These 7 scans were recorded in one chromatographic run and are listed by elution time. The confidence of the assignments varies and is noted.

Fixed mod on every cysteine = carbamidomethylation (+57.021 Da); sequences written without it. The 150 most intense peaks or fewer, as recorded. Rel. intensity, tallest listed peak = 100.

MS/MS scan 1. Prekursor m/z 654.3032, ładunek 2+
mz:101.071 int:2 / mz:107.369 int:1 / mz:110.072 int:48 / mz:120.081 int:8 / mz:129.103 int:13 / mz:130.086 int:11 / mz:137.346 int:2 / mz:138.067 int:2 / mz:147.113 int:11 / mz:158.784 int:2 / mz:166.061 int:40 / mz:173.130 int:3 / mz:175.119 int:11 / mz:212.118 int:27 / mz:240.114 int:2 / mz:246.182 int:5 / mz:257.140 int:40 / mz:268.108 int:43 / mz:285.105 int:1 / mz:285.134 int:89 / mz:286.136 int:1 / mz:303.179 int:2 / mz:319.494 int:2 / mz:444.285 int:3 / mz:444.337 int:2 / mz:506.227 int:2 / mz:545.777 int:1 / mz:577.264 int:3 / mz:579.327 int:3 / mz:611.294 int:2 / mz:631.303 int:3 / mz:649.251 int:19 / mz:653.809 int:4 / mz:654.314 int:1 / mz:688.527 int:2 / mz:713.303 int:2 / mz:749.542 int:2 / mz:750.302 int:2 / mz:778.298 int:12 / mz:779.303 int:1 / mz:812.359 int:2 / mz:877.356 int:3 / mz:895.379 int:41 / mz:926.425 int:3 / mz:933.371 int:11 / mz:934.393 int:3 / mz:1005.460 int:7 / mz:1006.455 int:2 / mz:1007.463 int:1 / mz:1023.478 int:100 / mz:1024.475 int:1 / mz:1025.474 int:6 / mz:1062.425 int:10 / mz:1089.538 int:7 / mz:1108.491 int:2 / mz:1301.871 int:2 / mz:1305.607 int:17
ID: FHPNVNSDEVK with a sodium ion in place of a proton (+21.982 Da) (unlocalised) 90%
Peak labels:
ion	m/z
imm(H)	110.072
imm(F)	120.081
y1-H2O	129.103
y1-NH3	130.086
y1	147.113
y2	246.182
a2	257.140
b2	285.134
b2 13C	286.136
y6	713.303
y8	926.425
b8	933.371
y9-H2O	1005.460
y9-H2O 13C	1006.455
y9-H2O 13C2	1007.463
y9	1023.478
y9 13C	1024.475
b9	1062.425

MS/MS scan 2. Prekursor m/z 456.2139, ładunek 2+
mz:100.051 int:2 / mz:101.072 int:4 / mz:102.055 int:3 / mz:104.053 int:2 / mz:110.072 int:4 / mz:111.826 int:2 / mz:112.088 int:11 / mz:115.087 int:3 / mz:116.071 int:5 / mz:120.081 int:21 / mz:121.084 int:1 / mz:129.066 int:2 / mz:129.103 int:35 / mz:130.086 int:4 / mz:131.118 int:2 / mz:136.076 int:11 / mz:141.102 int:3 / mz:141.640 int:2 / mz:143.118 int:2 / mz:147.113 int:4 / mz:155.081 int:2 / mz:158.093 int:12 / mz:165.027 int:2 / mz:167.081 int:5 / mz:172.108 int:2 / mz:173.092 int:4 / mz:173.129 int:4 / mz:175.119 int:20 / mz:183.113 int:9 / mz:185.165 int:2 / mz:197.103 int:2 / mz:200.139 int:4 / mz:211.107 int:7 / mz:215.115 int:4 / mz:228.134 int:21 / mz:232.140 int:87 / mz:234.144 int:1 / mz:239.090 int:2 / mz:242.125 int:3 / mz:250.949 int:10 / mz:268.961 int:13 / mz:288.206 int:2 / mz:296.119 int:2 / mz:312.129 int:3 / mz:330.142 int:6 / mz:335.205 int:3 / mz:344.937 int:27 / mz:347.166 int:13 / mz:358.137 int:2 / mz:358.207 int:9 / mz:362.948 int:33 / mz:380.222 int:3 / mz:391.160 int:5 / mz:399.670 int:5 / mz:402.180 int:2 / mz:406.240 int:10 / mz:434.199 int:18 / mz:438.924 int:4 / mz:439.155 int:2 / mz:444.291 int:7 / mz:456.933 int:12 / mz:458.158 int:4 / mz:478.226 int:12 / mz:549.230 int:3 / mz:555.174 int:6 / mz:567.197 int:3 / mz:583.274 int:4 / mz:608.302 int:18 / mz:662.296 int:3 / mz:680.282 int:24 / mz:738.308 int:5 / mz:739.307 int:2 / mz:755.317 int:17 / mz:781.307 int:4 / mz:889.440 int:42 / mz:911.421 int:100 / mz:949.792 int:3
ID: INIDSDGR and a sodium ion in place of a proton (+21.982 Da), position not fixed by the fragments 90%
Peak labels:
ion	m/z
imm(R-NH3)	112.088
y1-NH3	158.093
y1	175.119
a2	200.139
b2-NH3	211.107
y2-NH3	215.115
b2	228.134
y2	232.140
y3-NH3	330.142
y3	347.166
y7-NH3(2+)	391.160
y7(2+)	399.670
y4	434.199
b4	478.226
b6	680.282
y7-NH3	781.307
p	911.421

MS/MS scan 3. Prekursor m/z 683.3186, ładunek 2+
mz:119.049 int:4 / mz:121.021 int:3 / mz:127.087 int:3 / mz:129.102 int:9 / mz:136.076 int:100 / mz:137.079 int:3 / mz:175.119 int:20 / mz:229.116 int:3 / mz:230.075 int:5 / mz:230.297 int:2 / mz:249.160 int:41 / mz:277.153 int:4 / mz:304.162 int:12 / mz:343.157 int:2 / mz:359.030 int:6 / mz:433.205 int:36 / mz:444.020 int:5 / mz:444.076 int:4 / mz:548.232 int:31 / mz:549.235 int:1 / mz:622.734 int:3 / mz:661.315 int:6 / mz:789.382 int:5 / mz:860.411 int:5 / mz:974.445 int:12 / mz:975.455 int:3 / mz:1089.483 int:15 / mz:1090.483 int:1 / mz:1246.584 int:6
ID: YLDNAQLN[Deamidated]EER 99%
Peak labels:
ion	m/z
imm(Y)	136.076
imm(Y) 13C	137.079
y1	175.119
int(LD)	229.116
int(DN)	230.075
a2	249.160
b2	277.153
y2	304.162
y3	433.205
y4	548.232
y4 13C	549.235
y5	661.315
y6	789.382
y7	860.411
y8	974.445
y8 13C	975.455
y9	1089.483
y9 13C	1090.483

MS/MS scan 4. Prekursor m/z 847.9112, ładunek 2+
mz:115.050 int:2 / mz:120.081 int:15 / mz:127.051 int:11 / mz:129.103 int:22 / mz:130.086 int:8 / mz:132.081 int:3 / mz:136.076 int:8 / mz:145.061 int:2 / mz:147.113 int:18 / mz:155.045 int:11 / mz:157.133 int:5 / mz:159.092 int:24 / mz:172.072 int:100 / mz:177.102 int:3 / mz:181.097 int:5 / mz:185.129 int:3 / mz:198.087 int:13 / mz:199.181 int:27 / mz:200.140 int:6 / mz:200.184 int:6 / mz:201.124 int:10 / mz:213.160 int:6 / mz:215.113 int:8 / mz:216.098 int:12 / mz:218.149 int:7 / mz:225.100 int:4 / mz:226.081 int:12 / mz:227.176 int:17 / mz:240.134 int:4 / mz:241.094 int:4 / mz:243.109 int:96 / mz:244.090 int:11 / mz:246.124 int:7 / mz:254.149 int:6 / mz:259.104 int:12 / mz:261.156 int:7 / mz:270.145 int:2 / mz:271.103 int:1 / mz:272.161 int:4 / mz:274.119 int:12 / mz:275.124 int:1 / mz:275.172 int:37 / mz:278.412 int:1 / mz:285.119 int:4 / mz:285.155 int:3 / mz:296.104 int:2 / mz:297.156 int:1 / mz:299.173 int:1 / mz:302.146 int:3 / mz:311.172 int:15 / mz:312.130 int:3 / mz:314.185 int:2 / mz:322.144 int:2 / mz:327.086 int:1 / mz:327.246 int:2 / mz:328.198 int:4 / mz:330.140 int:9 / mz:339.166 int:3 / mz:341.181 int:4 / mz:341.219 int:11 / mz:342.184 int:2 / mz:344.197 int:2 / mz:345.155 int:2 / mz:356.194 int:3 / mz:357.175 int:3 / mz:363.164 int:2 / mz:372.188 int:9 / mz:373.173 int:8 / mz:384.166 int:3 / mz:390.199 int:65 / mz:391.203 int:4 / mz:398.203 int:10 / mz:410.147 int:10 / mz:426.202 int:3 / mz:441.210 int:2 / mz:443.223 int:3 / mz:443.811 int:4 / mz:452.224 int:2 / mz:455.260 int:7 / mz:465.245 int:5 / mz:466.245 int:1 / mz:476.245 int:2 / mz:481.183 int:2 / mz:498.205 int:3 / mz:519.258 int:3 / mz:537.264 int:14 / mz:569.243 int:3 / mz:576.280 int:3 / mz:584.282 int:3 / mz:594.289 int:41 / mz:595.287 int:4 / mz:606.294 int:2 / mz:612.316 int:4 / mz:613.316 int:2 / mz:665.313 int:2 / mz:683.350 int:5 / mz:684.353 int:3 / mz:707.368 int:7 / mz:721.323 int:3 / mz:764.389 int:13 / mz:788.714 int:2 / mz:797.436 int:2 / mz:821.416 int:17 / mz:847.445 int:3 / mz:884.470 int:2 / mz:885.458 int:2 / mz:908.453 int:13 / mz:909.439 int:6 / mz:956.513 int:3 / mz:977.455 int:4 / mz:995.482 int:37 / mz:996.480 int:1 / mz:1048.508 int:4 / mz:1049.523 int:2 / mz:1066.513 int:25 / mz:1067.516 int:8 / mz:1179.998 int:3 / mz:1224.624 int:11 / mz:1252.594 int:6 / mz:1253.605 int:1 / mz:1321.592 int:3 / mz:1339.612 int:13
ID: GNALSWASSGGLGFN[Deamidated]GAK 99%
Peak labels:
ion	m/z
int(GG)	115.050
imm(F)	120.081
int(SG-H2O)	127.051
y1-H2O	129.103
y1-NH3	130.086
int(SG)	145.061
y1	147.113
b2-NH3	155.045
int(AL-CO)	157.133
imm(W)	159.092
b2	172.072
int(AL)	185.129
y2-H2O	200.140
y2-NH3	201.124
a3	215.113
y2	218.149
b3-H2O	225.100
b3-NH3	226.081
b3	243.109
int(SW-CO)	246.124
int(ALS-H2O)	254.149
int(ALS)	272.161
int(SW)	274.119
int(SW) 13C	275.124
y3	275.172
int(GGLG)	285.155
int(NAL)	299.173
a4	328.198
b4-NH3	339.166
int(SWA)	345.155
b4	356.194
y4-H2O	372.188
y4-NH3	373.173
y4	390.199
y4 13C	391.203
b5-NH3	426.202
b5	443.223
y5	537.264
y6	594.289
y6 13C	595.287
y7	707.368
y8	764.389
y9	821.416
y10	908.453
y11-H2O	977.455
y11	995.482
y11 13C	996.480
y12-H2O	1048.508
y12	1066.513
y12 13C	1067.516
y13	1252.594
y13 13C	1253.605
y14	1339.612

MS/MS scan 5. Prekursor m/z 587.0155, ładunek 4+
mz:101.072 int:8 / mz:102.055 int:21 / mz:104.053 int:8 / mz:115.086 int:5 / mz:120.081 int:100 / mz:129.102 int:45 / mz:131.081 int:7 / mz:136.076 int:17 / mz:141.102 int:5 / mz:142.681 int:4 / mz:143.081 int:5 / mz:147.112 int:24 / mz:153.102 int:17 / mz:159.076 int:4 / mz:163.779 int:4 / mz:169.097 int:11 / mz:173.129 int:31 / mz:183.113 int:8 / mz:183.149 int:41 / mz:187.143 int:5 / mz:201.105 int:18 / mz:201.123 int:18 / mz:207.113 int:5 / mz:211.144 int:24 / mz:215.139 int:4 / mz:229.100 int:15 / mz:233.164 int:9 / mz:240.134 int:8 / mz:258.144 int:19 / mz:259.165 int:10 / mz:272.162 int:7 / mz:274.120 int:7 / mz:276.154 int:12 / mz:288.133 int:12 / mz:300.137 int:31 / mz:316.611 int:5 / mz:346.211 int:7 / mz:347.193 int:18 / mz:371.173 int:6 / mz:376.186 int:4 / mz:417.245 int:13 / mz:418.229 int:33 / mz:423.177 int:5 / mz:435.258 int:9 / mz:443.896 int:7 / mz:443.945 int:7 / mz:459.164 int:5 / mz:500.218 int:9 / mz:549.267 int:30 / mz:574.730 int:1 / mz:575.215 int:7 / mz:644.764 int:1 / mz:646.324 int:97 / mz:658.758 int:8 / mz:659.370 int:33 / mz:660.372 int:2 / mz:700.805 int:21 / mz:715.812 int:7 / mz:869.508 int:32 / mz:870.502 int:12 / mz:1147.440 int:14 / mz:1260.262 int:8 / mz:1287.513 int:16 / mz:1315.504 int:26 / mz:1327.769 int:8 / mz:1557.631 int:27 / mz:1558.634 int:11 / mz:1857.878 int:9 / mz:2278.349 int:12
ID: ASFIDMVDETPAIEAAPMAAEK plus a calcium ion in place of two protons (+37.947 Da), site not determined 40%
Peak labels:
ion	m/z
imm(E)	102.055
imm(M)	104.053
int(AA-CO)	115.086
imm(F)	120.081
y1-H2O	129.102
a2	131.081
int(PA-CO)	141.102
int(AA)	143.081
y1	147.112
b2	159.076
int(PA)	169.097
y4-NH3(2+)	201.105
int(PM)	229.100
int(AAP)	240.134
y2-H2O	258.144
int(MAA)	274.120
y2	276.154
b3-H2O	288.133
int(APM)	300.137
y3	347.193
int(AAPM)	371.173
y4	418.229
int(PMAAE)	500.218
y5	549.267
y6	646.324
b10	1147.440
a12	1287.513
b12	1315.504
b14	1557.631
b14 13C	1558.634

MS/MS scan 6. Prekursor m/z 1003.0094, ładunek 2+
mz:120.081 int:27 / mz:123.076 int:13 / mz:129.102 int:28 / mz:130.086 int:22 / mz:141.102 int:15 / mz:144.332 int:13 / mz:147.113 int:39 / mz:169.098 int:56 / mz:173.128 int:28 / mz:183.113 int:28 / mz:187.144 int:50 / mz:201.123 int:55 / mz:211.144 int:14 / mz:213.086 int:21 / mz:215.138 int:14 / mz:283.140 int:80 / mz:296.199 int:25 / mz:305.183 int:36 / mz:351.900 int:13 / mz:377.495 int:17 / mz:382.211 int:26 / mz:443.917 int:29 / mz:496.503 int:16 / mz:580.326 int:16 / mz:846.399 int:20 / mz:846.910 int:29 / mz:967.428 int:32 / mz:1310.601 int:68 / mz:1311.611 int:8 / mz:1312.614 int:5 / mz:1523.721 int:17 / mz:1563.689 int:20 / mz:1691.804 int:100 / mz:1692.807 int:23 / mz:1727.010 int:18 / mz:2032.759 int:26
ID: VTIPANVTEIGSFAFMGTK plus a sodium ion in place of a proton (+21.982 Da), site not determined 40%
Peak labels:
ion	m/z
imm(F)	120.081
y1-H2O	129.102
y1-NH3	130.086
int(PA-CO)	141.102
y1	147.113
int(PA)	169.098
a2	173.128
b2-H2O	183.113
int(TI-CO)	187.144
b2	201.123
int(IP)	211.144
int(TI)	215.138
int(PAN)	283.140
b3-H2O	296.199
y3	305.183
y16(2+)	846.399
y12	1310.601
y12 13C	1311.611
y12 13C2	1312.614
y14	1523.721
y16	1691.804
y16 13C	1692.807

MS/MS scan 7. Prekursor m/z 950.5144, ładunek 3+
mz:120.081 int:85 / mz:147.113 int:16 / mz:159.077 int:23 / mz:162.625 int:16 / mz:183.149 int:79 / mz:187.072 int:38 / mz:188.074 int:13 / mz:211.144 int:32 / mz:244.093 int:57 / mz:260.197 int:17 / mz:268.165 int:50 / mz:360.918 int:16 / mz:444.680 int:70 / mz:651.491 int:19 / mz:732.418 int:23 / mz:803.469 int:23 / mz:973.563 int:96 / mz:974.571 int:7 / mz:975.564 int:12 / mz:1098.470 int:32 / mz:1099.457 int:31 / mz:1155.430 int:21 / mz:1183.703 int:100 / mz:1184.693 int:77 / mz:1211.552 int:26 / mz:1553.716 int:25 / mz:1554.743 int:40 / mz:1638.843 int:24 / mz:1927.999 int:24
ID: DAGFLTDGDLAILTAGIPIGLAGSTNILK with a sodium ion in place of a proton (+21.982 Da); the site is not settled 40%
Peak labels:
ion	m/z
imm(F)	120.081
y1	147.113
a2	159.077
int(IP-CO)	183.149
b2	187.072
b2 13C	188.074
int(IP)	211.144
b3	244.093
y2	260.197
int(GIP)	268.165
y7	732.418
y8	803.469
y10	973.563
y10 13C	974.571
b11	1098.470
y12	1183.703
b12	1211.552
b16	1553.716

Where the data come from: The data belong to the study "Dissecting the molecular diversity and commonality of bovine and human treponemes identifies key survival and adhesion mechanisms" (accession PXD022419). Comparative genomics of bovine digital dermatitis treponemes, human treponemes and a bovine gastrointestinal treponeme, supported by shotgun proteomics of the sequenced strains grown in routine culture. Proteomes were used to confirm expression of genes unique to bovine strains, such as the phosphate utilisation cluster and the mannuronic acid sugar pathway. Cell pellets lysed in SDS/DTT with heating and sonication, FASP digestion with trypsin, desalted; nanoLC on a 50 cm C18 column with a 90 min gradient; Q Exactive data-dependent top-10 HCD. Sample conditions: material: cell pellet. Proteins were proteolysed with trypsin. Tandem mass spectra were obtained on Q Exactive.